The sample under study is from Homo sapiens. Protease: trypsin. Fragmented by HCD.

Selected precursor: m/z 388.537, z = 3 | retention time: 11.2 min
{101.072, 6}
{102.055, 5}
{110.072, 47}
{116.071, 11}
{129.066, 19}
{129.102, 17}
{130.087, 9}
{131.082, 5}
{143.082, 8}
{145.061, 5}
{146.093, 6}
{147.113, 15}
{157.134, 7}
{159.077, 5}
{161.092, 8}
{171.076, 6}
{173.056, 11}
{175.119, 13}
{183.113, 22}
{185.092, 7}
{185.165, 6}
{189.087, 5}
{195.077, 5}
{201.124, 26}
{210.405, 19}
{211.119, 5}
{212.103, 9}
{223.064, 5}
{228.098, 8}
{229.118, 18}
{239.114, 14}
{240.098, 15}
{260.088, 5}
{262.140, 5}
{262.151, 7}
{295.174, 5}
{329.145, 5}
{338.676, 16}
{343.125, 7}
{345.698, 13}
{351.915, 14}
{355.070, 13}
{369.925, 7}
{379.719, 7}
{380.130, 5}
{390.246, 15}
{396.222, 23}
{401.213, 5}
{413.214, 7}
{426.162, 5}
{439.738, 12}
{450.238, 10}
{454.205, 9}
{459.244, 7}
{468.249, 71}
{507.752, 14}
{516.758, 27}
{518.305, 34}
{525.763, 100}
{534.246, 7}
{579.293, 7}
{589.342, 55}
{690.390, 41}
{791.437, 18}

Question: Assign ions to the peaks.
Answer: y(1)+ at 147.113, y(3)+ at 390.246, y(4)+ at 518.305, y(5)+ at 589.342, y(5)++ at 295.174, y(6)+ at 690.390, y(6)++ at 345.698, y(7)+ at 791.437, y(7)++ at 396.222, y(8)++ at 439.738, y(9)++ at 468.249, y(10)++ at 525.763, b(2)+ at 229.118, y(1)-H2O+ at 129.102, y(1)-NH3+ at 130.087, y(9)-H2O++ at 459.244, y(10)-H2O++ at 516.758, a(2)+ at 201.124, int. GS at 145.061, int. ST-CO at 161.092, int. ST-H2O at 171.076, int. DG at 173.056, int. ST at 189.087, int. DGS at 260.088, imm(Q) at 101.072

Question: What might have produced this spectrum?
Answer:
1. LDGSTTAQSRK: very high, 99%

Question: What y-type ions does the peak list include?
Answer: y1, y3, y4, y5, y6, y7, y8, y9 and y10.

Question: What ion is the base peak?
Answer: At m/z 525.763 the ion is y(10)++, which denotes the last 10 residues (DGSTTAQSRK), charge 2+.

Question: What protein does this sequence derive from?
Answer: Transcriptional regulator ATRX (ATRX, P46100), residues 2086 to 2096.